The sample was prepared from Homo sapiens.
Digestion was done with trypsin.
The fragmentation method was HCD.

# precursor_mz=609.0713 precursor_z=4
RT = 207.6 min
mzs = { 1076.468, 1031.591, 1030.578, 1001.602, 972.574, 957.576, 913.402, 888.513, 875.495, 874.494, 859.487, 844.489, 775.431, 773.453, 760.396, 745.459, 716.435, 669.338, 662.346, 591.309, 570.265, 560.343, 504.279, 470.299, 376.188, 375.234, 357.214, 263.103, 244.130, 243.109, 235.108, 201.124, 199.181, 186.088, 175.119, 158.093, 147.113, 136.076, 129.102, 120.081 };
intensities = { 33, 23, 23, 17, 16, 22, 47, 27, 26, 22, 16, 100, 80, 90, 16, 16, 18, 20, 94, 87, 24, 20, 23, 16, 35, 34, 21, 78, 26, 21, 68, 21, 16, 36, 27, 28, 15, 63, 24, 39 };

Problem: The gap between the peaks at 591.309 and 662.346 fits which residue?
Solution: The step is 71.037; alanine (A) has residue mass 71.037 and matches it.

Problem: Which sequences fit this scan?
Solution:
- GFHLDVEDYLSGVLILASELSR | firm

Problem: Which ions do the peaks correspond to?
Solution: y1 (175.119); y3 (375.234); y4 (504.279); y5 (591.309); y6 (662.346); y7 (775.431); y8 (888.513); y9 (1001.602); b5 (570.265); b6 (669.338); b8 (913.402); b9 (1076.468); y1-NH3 (158.093); y4-NH3²⁺ (244.130); internal LS (201.124); internal LSGV (357.214); F immonium (120.081); Y immonium (136.076)

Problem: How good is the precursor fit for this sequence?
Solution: The calculated m/z comes out at 609.0720, for an error of -1.1 ppm.

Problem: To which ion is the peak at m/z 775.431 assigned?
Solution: The peak at m/z 775.431 belongs to y7, i.e. the last 7 residues (LASELSR), charge 1+.

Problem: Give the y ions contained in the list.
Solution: y1, y3, y4, y5, y6, y7, y8 and y9.

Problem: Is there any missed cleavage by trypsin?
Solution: There are none.